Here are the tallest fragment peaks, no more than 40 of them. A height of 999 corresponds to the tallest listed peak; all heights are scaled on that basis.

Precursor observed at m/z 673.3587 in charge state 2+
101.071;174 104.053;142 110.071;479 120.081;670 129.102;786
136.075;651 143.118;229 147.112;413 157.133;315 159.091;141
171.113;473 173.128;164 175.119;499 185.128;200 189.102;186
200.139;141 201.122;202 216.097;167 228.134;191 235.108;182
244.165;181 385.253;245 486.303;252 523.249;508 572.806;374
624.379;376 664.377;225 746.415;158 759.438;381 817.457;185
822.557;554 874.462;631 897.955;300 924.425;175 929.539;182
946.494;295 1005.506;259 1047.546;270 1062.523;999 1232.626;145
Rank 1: IGIGMDSSVTPLR (prob. 99%)
Modified residues: none | Calculated monoisotopic mass: 1344.7071 Da | Intensity explained: 38% | Backbone bonds with an ion: 9 of 12 | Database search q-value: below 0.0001 | Source protein: Selenide, water dikinase (A0A7M7TD90) | Residues: 95-107 | Observed mass: 1344.703 Da
Fragment assignments: 175.119: y1; 385.253: y3; 486.303: y4; 759.438: y7; 874.462: y8; 1005.506: y9; 1062.523: y10; 1232.626: y12; 171.113: b2; 523.249: y10-NH3 2+; 143.118: a2; 228.134: int GIG; 104.053: imm. M

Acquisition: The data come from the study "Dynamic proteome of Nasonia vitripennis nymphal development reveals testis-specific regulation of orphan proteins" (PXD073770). The sample material stems from Nasonia vitripennis. Protease used: trypsin. Note that the instrument was Q Exactive HF.